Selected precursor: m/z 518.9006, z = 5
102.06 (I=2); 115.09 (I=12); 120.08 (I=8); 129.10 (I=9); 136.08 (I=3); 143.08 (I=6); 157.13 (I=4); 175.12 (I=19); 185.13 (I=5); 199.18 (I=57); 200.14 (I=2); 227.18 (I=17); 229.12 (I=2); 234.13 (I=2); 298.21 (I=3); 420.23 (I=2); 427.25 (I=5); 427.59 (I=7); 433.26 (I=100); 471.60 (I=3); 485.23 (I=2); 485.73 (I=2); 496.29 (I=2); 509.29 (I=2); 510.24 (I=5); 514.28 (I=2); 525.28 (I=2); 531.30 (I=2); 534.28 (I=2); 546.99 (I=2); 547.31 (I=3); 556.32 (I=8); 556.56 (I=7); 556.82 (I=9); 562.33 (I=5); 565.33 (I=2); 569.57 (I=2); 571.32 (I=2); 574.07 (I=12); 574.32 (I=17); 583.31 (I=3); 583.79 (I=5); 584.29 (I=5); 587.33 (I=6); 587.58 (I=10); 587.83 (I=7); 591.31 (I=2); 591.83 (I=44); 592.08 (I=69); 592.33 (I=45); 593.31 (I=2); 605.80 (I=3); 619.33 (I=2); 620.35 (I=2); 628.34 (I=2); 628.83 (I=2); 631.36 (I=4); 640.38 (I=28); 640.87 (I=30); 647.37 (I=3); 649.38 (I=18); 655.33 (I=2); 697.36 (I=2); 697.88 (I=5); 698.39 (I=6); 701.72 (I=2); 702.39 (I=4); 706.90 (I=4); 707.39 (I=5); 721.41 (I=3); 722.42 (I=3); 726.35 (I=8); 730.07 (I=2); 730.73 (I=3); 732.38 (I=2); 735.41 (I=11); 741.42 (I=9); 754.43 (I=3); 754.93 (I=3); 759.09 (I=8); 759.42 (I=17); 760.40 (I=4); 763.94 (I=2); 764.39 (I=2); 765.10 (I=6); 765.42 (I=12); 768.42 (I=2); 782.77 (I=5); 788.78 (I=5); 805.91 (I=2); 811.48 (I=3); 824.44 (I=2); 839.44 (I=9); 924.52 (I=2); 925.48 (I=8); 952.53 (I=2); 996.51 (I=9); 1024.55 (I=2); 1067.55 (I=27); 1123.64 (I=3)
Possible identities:
1) IIAATNRPDILDPAILRPGRFDR, probability 0.90
Precursor error: +6.3 ppm
Matched intensity: 44%
Observed mass: 2589.467 Da
Order taken from the database: T5-D9, P13-A14, I15-G19, R20-D22
What each peak is: [(115.09, "internal-AA-CO"), (120.08, "Imm-F"), (143.08, "internal-AA"), (157.13, "internal-IA-CO"), (175.12, "y1"), (185.13, "internal-IA"), (199.18, "a2"), (227.18, "b2"), (229.12, "internal-DI"), (298.21, "b3"), (433.26, "y11 3+"), (471.60, "y12 3+"), (509.29, "y13 3+"), (546.99, "y14 3+"), (556.82, "y9-NH3 2+"), (565.33, "y9 2+"), (593.31, "y4"), (640.38, "y11-H2O 2+"), (640.87, "y11-NH3 2+"), (647.37, "b12 2+"), (649.38, "y11 2+"), (697.88, "y12-H2O 2+"), (698.39, "y12-NH3 2+"), (706.90, "y12 2+"), (707.39, "y12 2+ iso1"), (741.42, "y19 3+"), (754.43, "y13-H2O 2+"), (754.93, "y13-NH3 2+"), (765.10, "y20 3+"), (788.78, "y21 3+"), (952.53, "b9")]

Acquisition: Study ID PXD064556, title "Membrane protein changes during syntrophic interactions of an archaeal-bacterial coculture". Organisms in this study: Nitratidesulfovibrio vulgaris str. Hildenborough and Methanococcus maripaludis S2. Sample conditions: material: whole cells; medium: CCMA medium, anaerobic, 37 °C; time: stationary phase. Enzymatic digestion was performed using trypsin. The instrument was Orbitrap Exploris 480, and the fragmentation method was HCD.